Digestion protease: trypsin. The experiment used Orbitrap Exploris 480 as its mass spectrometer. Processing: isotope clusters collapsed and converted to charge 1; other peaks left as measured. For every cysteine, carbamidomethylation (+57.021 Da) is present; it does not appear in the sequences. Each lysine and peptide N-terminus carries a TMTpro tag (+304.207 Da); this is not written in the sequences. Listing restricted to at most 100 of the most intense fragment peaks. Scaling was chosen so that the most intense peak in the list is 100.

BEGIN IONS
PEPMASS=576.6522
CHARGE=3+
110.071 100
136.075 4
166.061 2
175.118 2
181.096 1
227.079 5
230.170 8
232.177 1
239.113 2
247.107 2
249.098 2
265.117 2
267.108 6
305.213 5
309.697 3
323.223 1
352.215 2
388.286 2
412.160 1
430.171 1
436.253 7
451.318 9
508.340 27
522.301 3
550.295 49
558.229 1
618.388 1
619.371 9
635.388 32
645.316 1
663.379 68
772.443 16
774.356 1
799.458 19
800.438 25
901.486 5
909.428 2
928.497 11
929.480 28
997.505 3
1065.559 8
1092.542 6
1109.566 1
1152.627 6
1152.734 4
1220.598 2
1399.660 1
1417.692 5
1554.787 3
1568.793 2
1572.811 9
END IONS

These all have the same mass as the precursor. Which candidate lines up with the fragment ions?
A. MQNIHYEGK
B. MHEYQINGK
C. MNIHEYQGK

C. Matched b and y fragment ions: 6 for A, 4 for B and 12 for C.

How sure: 0.99
Fragment assignments: 451.318 is y(1), 508.340 is y(2), 799.458 is y(4), 928.497 is y(5), 1065.559 is y(6), 436.253 is b(1), 550.295 is b(2), 663.379 is b(3), 800.438 is b(4), 929.480 is b(5), 1092.542 is b(6), 1220.598 is b(7), 618.388 is y(3)-H2O, 619.371 is y(3)-NH3, 522.301 is a(2), 635.388 is a(3), 772.443 is a(4), 901.486 is a(5), 239.113 is int. HE-CO, 249.098 is int. HE-H2O, 267.108 is int. HE, 412.160 is int. HEY-H2O, 430.171 is int. HEY, 558.229 is int. HEYQ, 110.071 is imm H, 136.075 is imm Y, 305.213 is intact tag